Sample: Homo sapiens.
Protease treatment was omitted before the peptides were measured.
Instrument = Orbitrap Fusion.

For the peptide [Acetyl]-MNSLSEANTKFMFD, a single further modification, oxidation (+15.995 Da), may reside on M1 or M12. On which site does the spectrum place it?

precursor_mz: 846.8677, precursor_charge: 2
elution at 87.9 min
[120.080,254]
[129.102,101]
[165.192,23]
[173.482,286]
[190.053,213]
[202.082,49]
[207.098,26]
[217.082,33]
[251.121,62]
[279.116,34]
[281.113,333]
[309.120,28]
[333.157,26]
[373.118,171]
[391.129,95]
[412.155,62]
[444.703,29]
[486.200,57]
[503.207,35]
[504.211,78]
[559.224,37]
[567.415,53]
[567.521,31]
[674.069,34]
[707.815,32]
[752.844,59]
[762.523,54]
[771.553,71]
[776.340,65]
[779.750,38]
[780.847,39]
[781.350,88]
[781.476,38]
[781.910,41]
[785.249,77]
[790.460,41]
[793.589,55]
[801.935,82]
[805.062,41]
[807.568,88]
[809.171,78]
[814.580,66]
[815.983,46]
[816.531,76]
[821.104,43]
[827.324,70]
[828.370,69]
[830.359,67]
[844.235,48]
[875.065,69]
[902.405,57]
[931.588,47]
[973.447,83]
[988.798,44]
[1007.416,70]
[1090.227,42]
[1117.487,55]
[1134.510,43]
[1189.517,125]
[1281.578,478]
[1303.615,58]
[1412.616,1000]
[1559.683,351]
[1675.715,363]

Fits M1, not M12: b1 at 190.053, y10 at 1189.517 and b11 at 1281.578. The modification is assigned to M1: [Acetyl]-M[Oxidation]NSLSEANTKFMFD.

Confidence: high
Peak identities:
m/z 120.080: immonium F
m/z 190.053: b1
m/z 202.082: int(NS)
m/z 217.082: int(SE)
m/z 251.121: int(FM-CO)
m/z 279.116: int(FM)
m/z 281.113: y2
m/z 373.118: b3-H2O
m/z 391.129: b3
m/z 412.155: y3
m/z 486.200: b4-H2O
m/z 504.211: b4
m/z 559.224: y4
m/z 902.405: y7
m/z 973.447: y8
m/z 1117.487: b10-NH3
m/z 1134.510: b10
m/z 1189.517: y10
m/z 1281.578: b11
m/z 1412.616: b12
m/z 1559.683: b13